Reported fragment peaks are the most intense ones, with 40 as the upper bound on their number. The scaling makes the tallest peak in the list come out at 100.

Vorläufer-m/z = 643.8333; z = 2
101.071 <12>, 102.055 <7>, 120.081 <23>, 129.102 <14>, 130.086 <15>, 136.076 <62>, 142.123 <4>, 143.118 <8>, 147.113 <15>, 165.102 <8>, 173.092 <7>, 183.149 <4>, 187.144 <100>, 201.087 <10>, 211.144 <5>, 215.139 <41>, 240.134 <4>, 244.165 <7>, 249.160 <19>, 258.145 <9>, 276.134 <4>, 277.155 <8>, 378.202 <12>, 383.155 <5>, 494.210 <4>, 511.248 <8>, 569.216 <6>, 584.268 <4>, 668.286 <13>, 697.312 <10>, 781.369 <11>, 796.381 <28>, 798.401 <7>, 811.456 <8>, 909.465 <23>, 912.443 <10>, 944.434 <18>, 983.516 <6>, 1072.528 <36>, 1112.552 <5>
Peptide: TLYIVADNVEK, carrying a sodium ion in place of a proton (+21.982 Da) at an undetermined site, probability 90%
Source protein: Odorant-binding protein (Obp1f, P08937)
Species: Rattus norvegicus
Measured neutral mass: 1285.652 Da
What each peak is: 187.144 is a2 | 136.076 is imm(Y) | 215.139 is b2 | 1072.528 is y9 | 796.381 is y7 | 909.465 is y8 | 249.160 is int LY-CO | 130.086 is y1-NH3 | 147.113 is y1 | 129.102 is y1-H2O | 378.202 is b3 | 697.312 is y6 | 912.443 is b8 | 258.145 is y2-H2O | 277.155 is int LY | 798.401 is b7 | 102.055 is imm(E)

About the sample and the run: Source species: Rattus norvegicus. Recorded for this sample: method: nanoLC-MS/MS, data-dependent acquisition, label-free. Protein digestion was performed with trypsin.